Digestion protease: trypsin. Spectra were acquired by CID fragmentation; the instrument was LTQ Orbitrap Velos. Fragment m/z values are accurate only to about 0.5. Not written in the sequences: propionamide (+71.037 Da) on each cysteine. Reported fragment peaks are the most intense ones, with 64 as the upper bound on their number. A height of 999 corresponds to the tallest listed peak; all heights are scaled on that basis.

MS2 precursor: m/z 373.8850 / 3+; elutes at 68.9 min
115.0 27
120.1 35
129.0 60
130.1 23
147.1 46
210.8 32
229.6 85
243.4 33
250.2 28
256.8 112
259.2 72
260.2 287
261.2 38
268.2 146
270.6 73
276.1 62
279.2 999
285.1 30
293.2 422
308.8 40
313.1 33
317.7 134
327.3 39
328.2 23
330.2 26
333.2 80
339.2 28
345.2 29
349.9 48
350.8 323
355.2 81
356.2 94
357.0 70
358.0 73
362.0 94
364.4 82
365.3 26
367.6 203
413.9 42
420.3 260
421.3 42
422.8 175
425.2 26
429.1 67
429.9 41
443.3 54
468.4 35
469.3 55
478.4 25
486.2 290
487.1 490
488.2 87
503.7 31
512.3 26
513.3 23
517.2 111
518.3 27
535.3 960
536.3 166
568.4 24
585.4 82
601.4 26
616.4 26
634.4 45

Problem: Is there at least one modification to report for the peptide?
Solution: No, there is none to report.

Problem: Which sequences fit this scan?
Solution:
1. FKPLVDSSVK: 0.99

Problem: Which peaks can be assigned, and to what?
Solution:
mz,ion
147.1,y1
333.2,y3
420.3,y4
535.3,y5
268.2,y5^2
634.4,y6
317.7,y6^2
422.8,y8^2
276.1,b2
585.4,b5
293.2,b5^2
350.8,b6^2
517.2,y5-18
355.2,b3-18
356.2,b3-17
469.3,b4-17
345.2,a3
487.1,b9^2 or y9^2
421.3,y4 13C
518.3,y5-18 13C
536.3,y5 13C